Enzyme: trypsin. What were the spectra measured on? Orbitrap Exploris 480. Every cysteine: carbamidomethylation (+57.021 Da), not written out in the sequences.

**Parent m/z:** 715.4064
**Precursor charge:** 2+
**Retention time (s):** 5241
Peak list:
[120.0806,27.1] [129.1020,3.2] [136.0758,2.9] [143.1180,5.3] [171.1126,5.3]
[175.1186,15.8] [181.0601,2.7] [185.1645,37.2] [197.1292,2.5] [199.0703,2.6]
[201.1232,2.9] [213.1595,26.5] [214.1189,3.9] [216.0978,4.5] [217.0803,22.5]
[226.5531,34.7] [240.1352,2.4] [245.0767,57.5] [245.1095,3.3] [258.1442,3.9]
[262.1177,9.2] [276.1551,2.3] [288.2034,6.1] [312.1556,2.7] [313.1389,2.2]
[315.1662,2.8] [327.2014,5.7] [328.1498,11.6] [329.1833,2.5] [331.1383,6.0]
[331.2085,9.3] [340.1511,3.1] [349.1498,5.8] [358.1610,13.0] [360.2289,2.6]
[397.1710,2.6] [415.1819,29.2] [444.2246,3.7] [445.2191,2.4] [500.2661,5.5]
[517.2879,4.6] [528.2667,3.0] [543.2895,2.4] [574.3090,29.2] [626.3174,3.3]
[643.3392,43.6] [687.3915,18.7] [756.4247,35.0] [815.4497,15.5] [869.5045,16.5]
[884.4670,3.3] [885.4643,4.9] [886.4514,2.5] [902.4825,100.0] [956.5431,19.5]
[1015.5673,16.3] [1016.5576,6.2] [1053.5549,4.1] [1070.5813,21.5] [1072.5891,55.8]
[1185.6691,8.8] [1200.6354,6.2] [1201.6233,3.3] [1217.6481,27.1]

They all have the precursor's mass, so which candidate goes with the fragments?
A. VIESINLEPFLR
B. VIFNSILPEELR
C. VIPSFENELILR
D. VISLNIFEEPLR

B
The matched b and y ions number 4 for A, 10 for B, 5 for C and 5 for D.

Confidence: firm
Annotated peaks:
* 120.0806 = F immonium
* 175.1186 = y1
* 185.1645 = a2
* 213.1595 = b2
* 288.2034 = y2
* 315.1662 = internal NSI
* 331.1383 = internal FNS-H2O
* 349.1498 = internal FNS
* 360.2289 = b3
* 543.2895 = b5-H2O
* 626.3174 = y5-NH3
* 643.3392 = y5
* 756.4247 = y6
* 869.5045 = y7
* 956.5431 = y8
* 1053.5549 = y9-NH3
* 1070.5813 = y9
* 1200.6354 = y10-NH3
* 1217.6481 = y10